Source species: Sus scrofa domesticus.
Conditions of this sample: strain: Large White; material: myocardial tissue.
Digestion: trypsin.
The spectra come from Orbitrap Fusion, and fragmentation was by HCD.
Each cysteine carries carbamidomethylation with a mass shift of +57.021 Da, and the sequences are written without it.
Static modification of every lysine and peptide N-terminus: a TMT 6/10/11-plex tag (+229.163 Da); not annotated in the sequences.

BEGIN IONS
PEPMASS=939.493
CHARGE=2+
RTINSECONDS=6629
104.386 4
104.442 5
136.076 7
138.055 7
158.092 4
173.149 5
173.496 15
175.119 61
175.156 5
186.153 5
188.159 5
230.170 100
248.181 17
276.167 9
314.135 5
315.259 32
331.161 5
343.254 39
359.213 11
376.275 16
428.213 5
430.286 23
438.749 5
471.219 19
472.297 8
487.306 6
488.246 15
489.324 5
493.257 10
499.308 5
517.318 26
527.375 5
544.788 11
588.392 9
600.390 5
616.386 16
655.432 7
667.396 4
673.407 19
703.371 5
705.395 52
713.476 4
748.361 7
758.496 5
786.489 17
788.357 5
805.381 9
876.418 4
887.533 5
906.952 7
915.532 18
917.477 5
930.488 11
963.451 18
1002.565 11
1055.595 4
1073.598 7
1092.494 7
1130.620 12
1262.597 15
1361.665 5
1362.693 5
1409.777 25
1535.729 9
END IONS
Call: LSSVGLESAGPYPTDR
Match confidence: very high
Next best: none found
Elemental formula: C79[13C]4H133N20[15N]O28 | Theoretical neutral mass: 1876.9733 Da | Observed mass: 1876.971 Da | Order not shown by the fragments: P11-Y12, P13-D15
Peak labels:
whole tag 230.17
y1 175.12
b1 343.25
a1 315.26
b3 517.32
b2 430.29
y4-NH3 471.22
b5 673.41
y9 963.45
b7 915.53
b6 786.49
b4 616.39
y12 1262.60
y4 488.25
b10 1130.62
precursor-H2O^2 930.49
b8 1002.57
y15 1535.73
y7 805.38
a4 588.39
y10 1092.49
Imm-Y 136.08
y6 748.36
b9 1073.60
y7-NH3 788.36
a3 489.32
a7 887.53
internal PTD 314.14
internal SSVG 331.16
y13 1361.67
a6 758.50
b3-H2O 499.31
y1-NH3 158.09
b9-H2O 1055.60
y8 876.42